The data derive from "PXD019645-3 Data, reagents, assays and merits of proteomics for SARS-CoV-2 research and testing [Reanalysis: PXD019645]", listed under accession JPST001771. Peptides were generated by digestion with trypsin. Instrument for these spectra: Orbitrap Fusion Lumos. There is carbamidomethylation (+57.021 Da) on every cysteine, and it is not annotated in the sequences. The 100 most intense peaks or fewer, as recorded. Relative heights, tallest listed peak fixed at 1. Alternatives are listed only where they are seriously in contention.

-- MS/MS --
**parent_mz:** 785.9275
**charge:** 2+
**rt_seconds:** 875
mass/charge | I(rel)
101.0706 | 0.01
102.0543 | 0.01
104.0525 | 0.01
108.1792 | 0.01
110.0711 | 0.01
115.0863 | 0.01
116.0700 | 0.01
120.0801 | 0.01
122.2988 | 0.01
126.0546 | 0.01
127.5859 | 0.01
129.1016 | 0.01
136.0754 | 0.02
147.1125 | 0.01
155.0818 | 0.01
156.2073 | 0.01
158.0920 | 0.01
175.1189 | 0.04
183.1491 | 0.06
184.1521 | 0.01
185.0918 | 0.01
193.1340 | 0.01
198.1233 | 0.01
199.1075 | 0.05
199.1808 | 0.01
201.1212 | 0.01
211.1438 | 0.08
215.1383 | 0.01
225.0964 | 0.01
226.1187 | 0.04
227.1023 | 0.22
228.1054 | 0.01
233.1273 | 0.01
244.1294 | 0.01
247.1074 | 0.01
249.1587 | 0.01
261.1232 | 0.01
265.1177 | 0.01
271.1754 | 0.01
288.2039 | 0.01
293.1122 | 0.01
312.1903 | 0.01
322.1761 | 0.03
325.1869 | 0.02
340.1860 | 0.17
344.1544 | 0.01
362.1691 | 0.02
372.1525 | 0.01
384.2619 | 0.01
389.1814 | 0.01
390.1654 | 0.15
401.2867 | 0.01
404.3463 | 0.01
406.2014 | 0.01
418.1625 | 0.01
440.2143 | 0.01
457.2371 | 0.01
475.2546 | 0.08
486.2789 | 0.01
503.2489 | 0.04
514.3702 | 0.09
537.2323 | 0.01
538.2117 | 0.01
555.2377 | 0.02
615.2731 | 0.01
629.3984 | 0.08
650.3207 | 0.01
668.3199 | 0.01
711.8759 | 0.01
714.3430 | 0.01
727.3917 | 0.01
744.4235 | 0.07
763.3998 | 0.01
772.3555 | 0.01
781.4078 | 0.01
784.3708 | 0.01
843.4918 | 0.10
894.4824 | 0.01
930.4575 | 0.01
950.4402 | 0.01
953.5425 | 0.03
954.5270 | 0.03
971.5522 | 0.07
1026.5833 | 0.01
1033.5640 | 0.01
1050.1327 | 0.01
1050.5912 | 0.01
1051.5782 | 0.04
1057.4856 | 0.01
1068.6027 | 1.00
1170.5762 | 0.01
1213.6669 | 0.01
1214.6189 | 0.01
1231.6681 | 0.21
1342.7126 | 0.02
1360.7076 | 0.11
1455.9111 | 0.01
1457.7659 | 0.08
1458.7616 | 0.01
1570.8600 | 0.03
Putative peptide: LPEYPQVDDLLLR, probability 99%
Modifications: none | Molecular formula: C72H115N17O22 | Theoretical neutral mass: 1569.8403 Da | Error: +0.1 ppm | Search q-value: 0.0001 | Observed mass: 1569.840 Da
Fragment matches: {"1068.6027": "y_9", "227.1023": "PE internal", "1231.6681": "y_10", "340.1860": "b_3", "390.1654": "PEY internal", "1360.7076": "y_11", "843.4918": "y_7", "514.3702": "y_4", "475.2546": "a_4", "629.3984": "y_5", "211.1438": "b_2", "1457.7659": "y_12", "971.5522": "y_8", "744.4235": "y_6", "183.1491": "a_2", "199.1075": "PE-CO internal", "503.2489": "b_4", "175.1189": "y_1", "226.1187": "PQ internal", "1051.5782": "y_9-NH3", "954.5270": "y_8-NH3", "322.1761": "b_3-H2O", "953.5425": "y_8-H2O", "136.0754": "imm(Y)", "555.2377": "PQVDD internal", "325.1869": "PQV internal", "265.1177": "EY-CO internal", "228.1054": "PE internal M+1", "288.2039": "y_2", "440.2143": "PQVD internal", "102.0543": "imm(E)", "293.1122": "EY internal", "312.1903": "a_3", "401.2867": "y_3", "261.1232": "YP internal", "668.3199": "PQVDDL internal", "1050.5912": "y_9-H2O", "198.1233": "PQ-CO internal", "1458.7616": "y_12 M+1", "271.1754": "y_2-NH3", "233.1273": "YP-CO internal", "1170.5762": "b_10", "389.1814": "YPQ internal", "1213.6669": "y_10-H2O", "714.3430": "PEYPQV internal", "1057.4856": "b_9", "372.1525": "PEY-H2O internal", "615.2731": "PEYPQ internal", "486.2789": "y_8^2", "184.1521": "a_2 M+1", "384.2619": "y_3-NH3", "727.3917": "y_6-NH3", "158.0920": "y_1-NH3", "193.1340": "b_2-H2O", "101.0706": "imm(Q)"}